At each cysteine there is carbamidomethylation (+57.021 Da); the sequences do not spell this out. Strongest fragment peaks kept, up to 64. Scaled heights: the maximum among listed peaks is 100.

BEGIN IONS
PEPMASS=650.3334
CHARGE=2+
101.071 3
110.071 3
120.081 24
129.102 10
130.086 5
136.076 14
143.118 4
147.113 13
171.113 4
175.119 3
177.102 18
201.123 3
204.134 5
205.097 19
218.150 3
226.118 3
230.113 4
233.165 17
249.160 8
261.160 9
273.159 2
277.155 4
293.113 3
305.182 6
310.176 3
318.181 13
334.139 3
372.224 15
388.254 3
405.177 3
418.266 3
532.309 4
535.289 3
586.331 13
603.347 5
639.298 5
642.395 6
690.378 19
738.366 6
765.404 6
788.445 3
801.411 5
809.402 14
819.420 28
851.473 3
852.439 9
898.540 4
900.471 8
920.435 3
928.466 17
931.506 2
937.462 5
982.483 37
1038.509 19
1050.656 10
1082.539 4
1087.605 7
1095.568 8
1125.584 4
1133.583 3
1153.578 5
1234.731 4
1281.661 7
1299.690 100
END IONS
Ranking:
1. GFLYESANLTGK - high
Monoisotopic mass: 1298.6507 Da
Error: +1.2 ppm
Matched intensity: 39%
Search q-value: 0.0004
Precursor neutral mass: 1298.652 Da
Residues the ladder does not order: G1-F2
Ion assignments: 147.113 y1, 204.134 y2, 305.182 y3, 418.266 y4, 532.309 y5, 603.347 y6, 690.378 y7, 819.420 y8, 982.483 y9, 1095.568 y10, 205.097 b2, 318.181 b3, 129.102 y1-H2O, 130.086 y1-NH3, 801.411 y8-H2O, 177.102 a2, 120.081 immonium F, 136.076 immonium Y

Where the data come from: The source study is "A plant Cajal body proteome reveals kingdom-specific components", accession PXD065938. The origin of the sample is Nicotiana benthamiana. Experimental condition: material: leaf nuclear fractions and isolated Cajal bodies; extract: fluorescence-activated sorted nuclei and particles, crosslink reversed; method: label-free, Orbitrap Exploris 480, top20 HCD; pooled peak list. Proteolysis: trypsin. Processing: isotope clusters collapsed and converted to charge 1; other peaks left as measured.